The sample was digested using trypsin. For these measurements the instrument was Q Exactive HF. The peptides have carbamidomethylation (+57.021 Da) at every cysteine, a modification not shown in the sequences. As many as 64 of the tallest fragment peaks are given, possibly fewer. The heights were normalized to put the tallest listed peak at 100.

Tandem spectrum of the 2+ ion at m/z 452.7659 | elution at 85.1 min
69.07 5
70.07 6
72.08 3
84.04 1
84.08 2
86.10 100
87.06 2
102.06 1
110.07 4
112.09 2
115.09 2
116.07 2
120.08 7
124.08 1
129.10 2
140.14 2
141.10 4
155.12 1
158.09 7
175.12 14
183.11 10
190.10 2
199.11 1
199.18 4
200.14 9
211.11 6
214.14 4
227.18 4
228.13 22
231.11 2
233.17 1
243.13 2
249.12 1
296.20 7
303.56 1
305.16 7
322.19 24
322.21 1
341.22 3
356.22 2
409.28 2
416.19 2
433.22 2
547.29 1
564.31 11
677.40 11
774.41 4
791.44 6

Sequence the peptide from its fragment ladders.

Since the precursor at m/z 452.7659 has charge 2+, its neutral mass is 903.517 Da.

With water plus a proton (19.018) as the starting point, the y ladder from the C-terminus reads:
y1 175.12: +156.10 = R
y2 322.19: +147.07 = F
y4 564.31: +242.12 = a gap that may be E + L/I, or K + N, or N + Q (this step gives no order)
y5 677.40: +113.09 = L/I
y6 791.44: +114.04 = N
From the final y ion to the full peptide (MH+): 113.08 = L/I

b-ion ladder, read starting at the N-terminus, from a single proton (1.007):
b2 228.13: +227.12 = a gap that may be A + R, or L/I + N, or Q + V (this step gives no order)
b3 341.22: +113.09 = L/I

So far the sequence reads LNL<gap 242.12>FR, with masses in place of the unread parts. L stands for leucine or isoleucine, which have the same mass.

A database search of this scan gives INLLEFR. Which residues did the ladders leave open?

- LE: calculated 242.127, observed 242.12
Its calculated mass is 903.518 Da, and the precursor gives 903.517.

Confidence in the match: 0.99
Assignments: 84.04 immonium E-H2O | 86.10 immonium L/I | 87.06 immonium N | 102.06 immonium E | 112.09 immonium R-NH3 | 120.08 immonium F | 158.09 y1-NH3 | 175.12 y1 | 199.18 internal-LL-CO | 200.14 a2 | 211.11 b2-NH3 | 227.18 internal-LL | 228.13 b2 | 243.13 internal-LE | 305.16 y2-NH3 | 322.19 y2 | 341.22 b3 | 356.22 internal-LLE | 433.22 y3-H2O | 547.29 y4-NH3 | 564.31 y4 | 677.40 y5 | 774.41 y6-NH3 | 791.44 y6